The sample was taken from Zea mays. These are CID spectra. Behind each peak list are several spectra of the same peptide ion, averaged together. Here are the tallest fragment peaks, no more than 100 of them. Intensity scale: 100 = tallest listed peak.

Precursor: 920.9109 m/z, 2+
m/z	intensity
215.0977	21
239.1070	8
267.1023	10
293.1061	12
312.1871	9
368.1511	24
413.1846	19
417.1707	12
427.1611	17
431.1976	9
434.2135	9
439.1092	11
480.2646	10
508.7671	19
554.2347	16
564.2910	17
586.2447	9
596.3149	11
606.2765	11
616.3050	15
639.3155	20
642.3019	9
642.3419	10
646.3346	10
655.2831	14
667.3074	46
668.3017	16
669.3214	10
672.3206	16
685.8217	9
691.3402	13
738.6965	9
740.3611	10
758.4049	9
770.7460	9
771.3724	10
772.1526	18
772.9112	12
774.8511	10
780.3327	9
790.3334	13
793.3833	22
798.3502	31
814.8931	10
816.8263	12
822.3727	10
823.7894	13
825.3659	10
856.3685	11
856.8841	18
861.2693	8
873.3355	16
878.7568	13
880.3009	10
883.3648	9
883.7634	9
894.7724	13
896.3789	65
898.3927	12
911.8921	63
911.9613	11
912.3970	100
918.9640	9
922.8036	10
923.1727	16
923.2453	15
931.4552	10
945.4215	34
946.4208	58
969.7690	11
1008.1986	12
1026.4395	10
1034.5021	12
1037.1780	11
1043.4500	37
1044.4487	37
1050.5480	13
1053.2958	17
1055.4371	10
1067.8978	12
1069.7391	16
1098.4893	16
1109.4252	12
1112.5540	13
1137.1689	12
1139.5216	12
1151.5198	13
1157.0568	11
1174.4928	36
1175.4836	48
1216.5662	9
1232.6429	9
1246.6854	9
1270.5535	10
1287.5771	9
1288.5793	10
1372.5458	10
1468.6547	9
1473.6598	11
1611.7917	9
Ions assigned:
ion	m/z
y5	655.2831
y8	896.3789
y9	1043.4500
y10	1174.4928
y11	1287.5771
y12	1473.6598
y14^2	856.3685
b2	267.1023
b3	368.1511
b4	554.2347
b5	667.3074
b6	798.3502
b7	945.4215
b13^2	790.3334
y9-NH3	1026.4395
y11-NH3	1270.5535
b6-H2O	780.3327
a2	239.1070
a5	639.3155
prec-H2O^2	911.8921
prec-NH3^2	912.3970
b5 isotope	668.3017
y14^2 isotope	856.8841
y9 isotope	1044.4487
y10 isotope	1175.4836
y11 isotope	1288.5793
Leading candidate: EHTWLMFPGSDMFSR
Probability: 0.99
Modifications: none
Theoretical neutral mass: 1839.8073 Da
Matched intensity: 43%
Backbone bonds with an ion: 9 of 14
Residues whose order the peaks leave open: P8-S10, D11-F13, S14-R15